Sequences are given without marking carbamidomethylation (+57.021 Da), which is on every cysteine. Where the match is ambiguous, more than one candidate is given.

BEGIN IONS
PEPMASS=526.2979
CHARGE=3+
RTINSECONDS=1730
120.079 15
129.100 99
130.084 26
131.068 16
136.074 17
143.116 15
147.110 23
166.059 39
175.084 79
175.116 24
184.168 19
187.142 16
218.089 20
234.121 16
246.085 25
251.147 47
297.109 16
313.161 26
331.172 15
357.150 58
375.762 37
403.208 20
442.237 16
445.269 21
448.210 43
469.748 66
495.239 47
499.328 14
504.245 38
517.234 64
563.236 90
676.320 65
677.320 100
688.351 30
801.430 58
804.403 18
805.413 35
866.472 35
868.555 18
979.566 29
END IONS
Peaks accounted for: 175.116 [y1], 499.328 [y4], 866.472 [y7], 979.566 [y8], 143.116 [a2]
Best candidate: VADAQIITEHPVKR, probability 90%
PTMs: none; Molecular formula: C69H117N21O21; Calculated mass: 1575.8733 Da; Share of listed intensity explained: 8%; Cleavages seen: 4 of 13; Measured neutral mass: 1575.872 Da; Residues whose order the peaks leave open: V1-I6, T8-H10, P11-K13

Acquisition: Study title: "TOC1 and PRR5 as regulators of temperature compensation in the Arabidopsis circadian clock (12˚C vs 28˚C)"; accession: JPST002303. Biological source: Arabidopsis thaliana. The digestion used trypsin. Instrument used: Orbitrap Exploris 480. Fragmentation used: HCD.